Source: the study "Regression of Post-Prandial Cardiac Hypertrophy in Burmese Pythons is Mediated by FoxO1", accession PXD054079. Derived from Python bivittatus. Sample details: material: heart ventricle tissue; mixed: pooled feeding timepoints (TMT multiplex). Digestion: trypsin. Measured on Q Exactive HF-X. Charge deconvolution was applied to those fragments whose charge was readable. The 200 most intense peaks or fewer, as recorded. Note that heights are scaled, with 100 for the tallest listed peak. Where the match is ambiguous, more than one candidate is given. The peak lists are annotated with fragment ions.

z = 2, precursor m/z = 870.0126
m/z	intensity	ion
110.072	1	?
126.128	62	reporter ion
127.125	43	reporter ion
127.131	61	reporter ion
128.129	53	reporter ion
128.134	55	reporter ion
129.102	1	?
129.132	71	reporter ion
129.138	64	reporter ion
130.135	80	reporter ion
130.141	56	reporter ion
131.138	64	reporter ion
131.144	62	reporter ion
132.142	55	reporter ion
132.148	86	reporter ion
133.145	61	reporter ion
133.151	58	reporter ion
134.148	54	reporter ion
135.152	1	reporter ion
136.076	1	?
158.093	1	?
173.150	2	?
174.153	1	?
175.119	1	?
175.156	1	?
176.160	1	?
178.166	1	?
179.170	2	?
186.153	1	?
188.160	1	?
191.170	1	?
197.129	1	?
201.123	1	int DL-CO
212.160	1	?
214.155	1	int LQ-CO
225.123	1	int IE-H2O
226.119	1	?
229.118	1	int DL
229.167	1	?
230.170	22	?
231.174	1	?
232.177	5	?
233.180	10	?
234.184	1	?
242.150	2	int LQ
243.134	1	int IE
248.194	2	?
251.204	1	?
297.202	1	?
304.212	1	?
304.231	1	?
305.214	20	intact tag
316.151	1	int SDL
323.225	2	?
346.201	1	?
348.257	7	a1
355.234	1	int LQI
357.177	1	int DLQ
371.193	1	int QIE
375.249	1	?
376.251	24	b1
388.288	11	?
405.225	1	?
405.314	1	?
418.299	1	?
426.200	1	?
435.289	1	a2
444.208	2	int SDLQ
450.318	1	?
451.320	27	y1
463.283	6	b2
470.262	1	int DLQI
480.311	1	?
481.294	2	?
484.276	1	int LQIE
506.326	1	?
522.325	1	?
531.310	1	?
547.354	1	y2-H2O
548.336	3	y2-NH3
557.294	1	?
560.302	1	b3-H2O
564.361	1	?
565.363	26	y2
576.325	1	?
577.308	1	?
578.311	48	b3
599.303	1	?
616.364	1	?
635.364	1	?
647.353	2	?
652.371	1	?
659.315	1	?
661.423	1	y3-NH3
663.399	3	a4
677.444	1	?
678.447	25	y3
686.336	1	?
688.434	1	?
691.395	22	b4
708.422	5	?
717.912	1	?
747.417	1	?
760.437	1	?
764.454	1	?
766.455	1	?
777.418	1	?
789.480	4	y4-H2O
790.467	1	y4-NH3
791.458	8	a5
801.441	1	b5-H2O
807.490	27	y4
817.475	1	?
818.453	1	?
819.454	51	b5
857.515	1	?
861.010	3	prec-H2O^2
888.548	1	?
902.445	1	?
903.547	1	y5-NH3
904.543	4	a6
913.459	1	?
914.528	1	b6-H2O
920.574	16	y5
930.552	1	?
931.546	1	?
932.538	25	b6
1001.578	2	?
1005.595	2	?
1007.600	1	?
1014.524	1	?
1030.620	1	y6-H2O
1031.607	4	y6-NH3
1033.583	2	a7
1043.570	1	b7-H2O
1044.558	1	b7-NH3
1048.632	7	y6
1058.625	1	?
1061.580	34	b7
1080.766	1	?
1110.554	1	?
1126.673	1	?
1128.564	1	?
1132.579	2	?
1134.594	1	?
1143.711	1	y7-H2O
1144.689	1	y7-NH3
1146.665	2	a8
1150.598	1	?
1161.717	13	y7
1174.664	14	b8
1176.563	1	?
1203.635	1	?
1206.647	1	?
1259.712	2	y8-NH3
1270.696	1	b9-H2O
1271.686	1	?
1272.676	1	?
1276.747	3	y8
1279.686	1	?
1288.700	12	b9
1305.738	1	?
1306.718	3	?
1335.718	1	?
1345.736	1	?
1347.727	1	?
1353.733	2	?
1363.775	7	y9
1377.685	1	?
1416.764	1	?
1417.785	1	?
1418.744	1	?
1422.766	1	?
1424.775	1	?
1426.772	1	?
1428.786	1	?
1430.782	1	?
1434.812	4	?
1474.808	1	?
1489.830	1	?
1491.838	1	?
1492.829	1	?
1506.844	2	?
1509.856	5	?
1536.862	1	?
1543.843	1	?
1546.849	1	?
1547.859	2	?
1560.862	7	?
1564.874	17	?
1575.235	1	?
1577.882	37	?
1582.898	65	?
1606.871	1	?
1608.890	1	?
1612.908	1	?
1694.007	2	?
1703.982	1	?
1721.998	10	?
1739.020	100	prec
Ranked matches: {"[TMTpro]-ASDLQIELNK[TMTpro]": 0.99}
Chemical formula: C64[13C]14H133N15[15N]4O24
Precursor error: -0.9 ppm
Share of listed intensity explained: 84%
Bonds covered: 9 of 9
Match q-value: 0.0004
Protein: Branched-chain-amino-acid aminotransferase (LOC103063619, A0A9F2WG05)
Protein's organism: Python bivittatus
Neutral mass: 1738.011 Da
Residues whose order the peaks leave open: none